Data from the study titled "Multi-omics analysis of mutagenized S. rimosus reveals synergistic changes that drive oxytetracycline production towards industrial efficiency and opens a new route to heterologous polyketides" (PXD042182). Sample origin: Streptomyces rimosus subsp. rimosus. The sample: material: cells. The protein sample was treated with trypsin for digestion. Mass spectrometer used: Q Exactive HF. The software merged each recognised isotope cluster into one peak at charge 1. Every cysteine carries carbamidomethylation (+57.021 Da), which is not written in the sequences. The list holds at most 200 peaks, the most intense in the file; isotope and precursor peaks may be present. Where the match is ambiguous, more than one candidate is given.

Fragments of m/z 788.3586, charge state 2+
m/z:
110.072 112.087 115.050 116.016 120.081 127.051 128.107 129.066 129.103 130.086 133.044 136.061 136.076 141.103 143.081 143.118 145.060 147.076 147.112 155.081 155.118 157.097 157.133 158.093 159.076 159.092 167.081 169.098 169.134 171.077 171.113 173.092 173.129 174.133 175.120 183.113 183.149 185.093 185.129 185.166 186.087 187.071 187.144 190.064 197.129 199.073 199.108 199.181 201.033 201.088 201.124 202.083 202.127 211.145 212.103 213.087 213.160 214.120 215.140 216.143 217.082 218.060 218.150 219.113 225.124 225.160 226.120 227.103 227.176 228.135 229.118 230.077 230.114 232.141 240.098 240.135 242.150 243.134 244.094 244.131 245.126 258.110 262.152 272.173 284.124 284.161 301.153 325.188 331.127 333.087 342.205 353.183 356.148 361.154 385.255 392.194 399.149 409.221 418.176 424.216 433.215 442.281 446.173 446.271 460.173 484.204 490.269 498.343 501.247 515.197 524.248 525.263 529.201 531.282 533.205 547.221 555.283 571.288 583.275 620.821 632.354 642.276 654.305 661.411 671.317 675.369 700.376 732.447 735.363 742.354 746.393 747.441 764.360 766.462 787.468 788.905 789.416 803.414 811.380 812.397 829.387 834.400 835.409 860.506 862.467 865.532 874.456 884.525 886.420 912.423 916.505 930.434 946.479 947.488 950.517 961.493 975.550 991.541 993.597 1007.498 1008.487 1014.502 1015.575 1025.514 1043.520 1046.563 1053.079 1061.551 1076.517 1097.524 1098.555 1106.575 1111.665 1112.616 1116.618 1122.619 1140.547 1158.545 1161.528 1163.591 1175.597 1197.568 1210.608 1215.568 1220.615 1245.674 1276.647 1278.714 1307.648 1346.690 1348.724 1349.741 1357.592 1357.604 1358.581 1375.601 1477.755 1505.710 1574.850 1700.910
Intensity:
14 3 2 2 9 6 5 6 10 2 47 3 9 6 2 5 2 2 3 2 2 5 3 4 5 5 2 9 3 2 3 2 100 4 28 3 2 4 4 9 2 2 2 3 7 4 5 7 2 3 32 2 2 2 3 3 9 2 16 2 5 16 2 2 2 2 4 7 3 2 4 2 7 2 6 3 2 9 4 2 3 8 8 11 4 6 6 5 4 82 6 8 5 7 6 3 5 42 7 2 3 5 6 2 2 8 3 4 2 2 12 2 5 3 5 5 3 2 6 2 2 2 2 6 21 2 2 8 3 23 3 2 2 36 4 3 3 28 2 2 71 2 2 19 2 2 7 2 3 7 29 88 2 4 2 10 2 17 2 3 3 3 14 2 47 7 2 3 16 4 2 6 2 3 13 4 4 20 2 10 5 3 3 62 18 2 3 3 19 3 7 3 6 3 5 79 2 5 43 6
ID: TVCGDLTSAFDFSR
Estimated confidence: 0.99
Molecular formula: C67H102N18O24S | Precursor mass error: -0.5 ppm | Bond coverage: 12 of 13 | Protein match: phospholipase C (plcN1, A0ABY3YUT3) | Residues: 447-460 | Residues the ladder does not order: T1-V2
Fragment ions:
ion	m/z
imm(R-NH3)	112.087
imm(F)	120.081
imm(C(cam))	133.044
y1-NH3	158.093
internal SA	159.076
a2	173.129
a2+i	174.133
y1	175.120
b2-H2O	183.113
internal LT-CO	187.144
internal CG-CO	190.064
internal LT-H2O	197.129
b2	201.124
b2+i	202.127
internal LT	215.140
internal LT+i	216.143
internal CG	218.060
internal AF	219.113
internal DL	229.118
y2-NH3	245.126
y2	262.152
internal CGD	333.087
b3	361.154
y3-NH3	392.194
y3	409.221
b4	418.176
internal CGDL	446.173
b5-H2O	515.197
y4	524.248
b5	533.205
y5	671.317
y6	742.354
y7-H2O	811.380
y7	829.387
y8-H2O	912.423
y8	930.434
y9-H2O	1025.514
y9	1043.520
y10	1158.545
y11-H2O	1197.568
y11	1215.568
y12-H2O	1357.592
y12	1375.601